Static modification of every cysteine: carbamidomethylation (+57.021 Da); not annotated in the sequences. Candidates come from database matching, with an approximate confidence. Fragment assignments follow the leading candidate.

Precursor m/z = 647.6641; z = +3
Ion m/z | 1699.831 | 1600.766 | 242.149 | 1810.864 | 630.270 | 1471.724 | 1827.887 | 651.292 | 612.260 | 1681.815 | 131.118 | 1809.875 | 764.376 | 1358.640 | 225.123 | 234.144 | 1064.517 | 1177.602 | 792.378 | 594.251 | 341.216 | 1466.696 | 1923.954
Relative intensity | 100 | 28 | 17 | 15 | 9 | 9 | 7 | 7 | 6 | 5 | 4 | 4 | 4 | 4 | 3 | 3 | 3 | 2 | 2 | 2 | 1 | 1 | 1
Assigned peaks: y2 at 234.144 | y6 at 651.292 | y7 at 764.376 | y13 at 1358.640 | y14 at 1471.724 | y15 at 1600.766 | y16 at 1699.831 | y17 at 1827.887 | b2 at 242.149 | b3 at 341.216 | b10 at 1064.517 | b11 at 1177.602 | y15-17^2 at 792.378 | y16-18 at 1681.815 | y17-18 at 1809.875 | y17-17 at 1810.864 | b2-17 at 225.123
Putative peptide: LQVELDSVTGLLSQSDSK plus a sodium ion in place of a proton (+21.982 Da), site not determined
Assignment confidence: fairly confident
Protein: Myosin-9 (Myh9, Q8VDD5); Residues: 1278-1295

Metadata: The biological source of the sample is Mus musculus. The sample: material: CD4+ effector T cells; extract: Strep-Tactin affinity purification of PD-1 complexes. Digestion of the proteins employed trypsin. Mass spectrometer used: Orbitrap Fusion Lumos. The software merged each recognised isotope cluster into one peak at charge 1.